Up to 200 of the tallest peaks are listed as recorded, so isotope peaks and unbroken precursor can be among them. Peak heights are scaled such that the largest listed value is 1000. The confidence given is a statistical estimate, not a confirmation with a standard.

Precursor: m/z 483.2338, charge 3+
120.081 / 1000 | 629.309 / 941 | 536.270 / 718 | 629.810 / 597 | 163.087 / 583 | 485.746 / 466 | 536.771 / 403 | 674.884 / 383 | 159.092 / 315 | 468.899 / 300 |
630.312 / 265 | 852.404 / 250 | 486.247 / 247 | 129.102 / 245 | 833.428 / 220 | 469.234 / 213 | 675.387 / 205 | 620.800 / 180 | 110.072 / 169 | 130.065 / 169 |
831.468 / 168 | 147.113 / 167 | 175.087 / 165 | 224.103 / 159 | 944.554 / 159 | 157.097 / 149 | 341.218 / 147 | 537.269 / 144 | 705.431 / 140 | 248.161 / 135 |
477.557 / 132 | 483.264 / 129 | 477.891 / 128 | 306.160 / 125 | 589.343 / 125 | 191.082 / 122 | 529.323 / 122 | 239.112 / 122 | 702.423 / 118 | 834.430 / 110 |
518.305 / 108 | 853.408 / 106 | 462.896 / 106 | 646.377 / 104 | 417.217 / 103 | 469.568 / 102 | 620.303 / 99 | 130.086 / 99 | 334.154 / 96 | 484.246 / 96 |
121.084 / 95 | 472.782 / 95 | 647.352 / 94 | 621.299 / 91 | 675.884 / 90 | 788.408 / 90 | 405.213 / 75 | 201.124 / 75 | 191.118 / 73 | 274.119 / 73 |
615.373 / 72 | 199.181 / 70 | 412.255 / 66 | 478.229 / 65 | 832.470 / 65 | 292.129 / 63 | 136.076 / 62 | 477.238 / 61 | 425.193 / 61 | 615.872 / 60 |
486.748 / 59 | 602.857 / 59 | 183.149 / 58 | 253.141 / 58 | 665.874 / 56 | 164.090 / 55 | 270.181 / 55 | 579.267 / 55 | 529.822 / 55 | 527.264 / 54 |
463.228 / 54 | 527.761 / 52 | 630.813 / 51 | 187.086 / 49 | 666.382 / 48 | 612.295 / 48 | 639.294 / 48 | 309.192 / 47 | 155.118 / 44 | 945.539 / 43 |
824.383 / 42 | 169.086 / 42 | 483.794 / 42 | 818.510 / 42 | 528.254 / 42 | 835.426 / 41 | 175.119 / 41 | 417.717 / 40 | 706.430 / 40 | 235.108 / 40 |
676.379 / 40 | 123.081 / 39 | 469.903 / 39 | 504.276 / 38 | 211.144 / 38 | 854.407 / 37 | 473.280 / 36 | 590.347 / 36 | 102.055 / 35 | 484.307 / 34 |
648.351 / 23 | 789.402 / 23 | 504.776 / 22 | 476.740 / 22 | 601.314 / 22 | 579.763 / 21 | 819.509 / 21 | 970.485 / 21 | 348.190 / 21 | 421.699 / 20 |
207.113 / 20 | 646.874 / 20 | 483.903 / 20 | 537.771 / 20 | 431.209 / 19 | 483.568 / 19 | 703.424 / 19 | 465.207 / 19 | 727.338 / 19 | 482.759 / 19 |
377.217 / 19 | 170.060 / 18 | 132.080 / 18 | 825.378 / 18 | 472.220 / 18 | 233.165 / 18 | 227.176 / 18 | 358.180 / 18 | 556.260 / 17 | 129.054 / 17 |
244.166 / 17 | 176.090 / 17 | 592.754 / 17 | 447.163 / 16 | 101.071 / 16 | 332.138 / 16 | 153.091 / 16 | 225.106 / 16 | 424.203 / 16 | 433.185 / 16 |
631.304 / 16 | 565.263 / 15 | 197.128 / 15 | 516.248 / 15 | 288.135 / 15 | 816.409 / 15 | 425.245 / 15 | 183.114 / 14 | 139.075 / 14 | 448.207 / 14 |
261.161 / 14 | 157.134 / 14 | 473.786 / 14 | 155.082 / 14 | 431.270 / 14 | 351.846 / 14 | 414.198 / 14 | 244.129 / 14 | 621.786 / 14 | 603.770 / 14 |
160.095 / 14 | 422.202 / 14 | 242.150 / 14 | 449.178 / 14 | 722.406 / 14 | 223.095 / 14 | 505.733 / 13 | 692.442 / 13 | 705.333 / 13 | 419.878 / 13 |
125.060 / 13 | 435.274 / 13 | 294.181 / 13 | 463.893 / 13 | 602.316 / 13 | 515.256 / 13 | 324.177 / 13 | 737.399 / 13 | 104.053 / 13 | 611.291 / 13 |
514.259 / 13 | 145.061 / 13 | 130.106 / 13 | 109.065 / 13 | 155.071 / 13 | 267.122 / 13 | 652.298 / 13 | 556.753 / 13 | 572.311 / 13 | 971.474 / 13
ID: [+43.0058]-FWTHWNRETK, 0.99
Mods: carbamylation on the N-terminus | Elemental formula: C67H90N20O17 | Error: +0.2 ppm | Explained intensity: 53% | Backbone bonds with an ion: 7 of 9 | Protein's organism: Homo sapiens | Neutral mass: 1446.680 Da | Order not shown by the fragments: N6-E8
Marked peaks: E immonium at 102.055, H immonium at 110.072, F immonium at 120.081, F immonium isotope at 121.084, y1-H2O at 129.102, y1-NH3 at 130.086, y1-H2O isotope at 130.106, y1 at 147.113, W immonium at 159.092, W immonium isotope at 160.095, a1 at 163.087, a1 isotope at 164.090, b1 at 191.082, int TH at 239.112, y2 at 248.161, int WT at 288.135, y5²⁺ at 324.177, y6²⁺ at 417.217, y6²⁺ isotope at 417.717, y9³⁺ at 419.878, int WTH at 425.193, y7-H2O²⁺ at 476.740, precursor-NH3³⁺ at 477.557, precursor-NH3³⁺ isotope at 477.891, precursor-NH3³⁺ 2nd isotope at 478.229, y7²⁺ at 485.746, y7²⁺ isotope at 486.247, y7²⁺ 2nd isotope at 486.748, y8-H2O²⁺ at 527.264, y8-H2O²⁺ isotope at 527.761, y8²⁺ at 536.270, y8²⁺ isotope at 536.771, y8²⁺ 2nd isotope at 537.269, y8²⁺ 3rd isotope at 537.771, y9-H2O²⁺ at 620.303, y9-NH3²⁺ at 620.800, y9-NH3²⁺ isotope at 621.299, y9²⁺ at 629.309, y9²⁺ isotope at 629.810, y9²⁺ 2nd isotope at 630.312, y9²⁺ 3rd isotope at 630.813, y5 at 647.352, y5 isotope at 648.351, y6 at 833.428, y6 isotope at 834.430, y6 2nd isotope at 835.426, y7 at 970.485

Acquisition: The sample under study is from Homo sapiens. Sample conditions: strain: U2OS; treatment: hydroxyurea; time: 2 h; extract: His10-SUMO-2 conjugate purification (denaturing). The digestion used trypsin. Tandem mass spectra were obtained by HCD.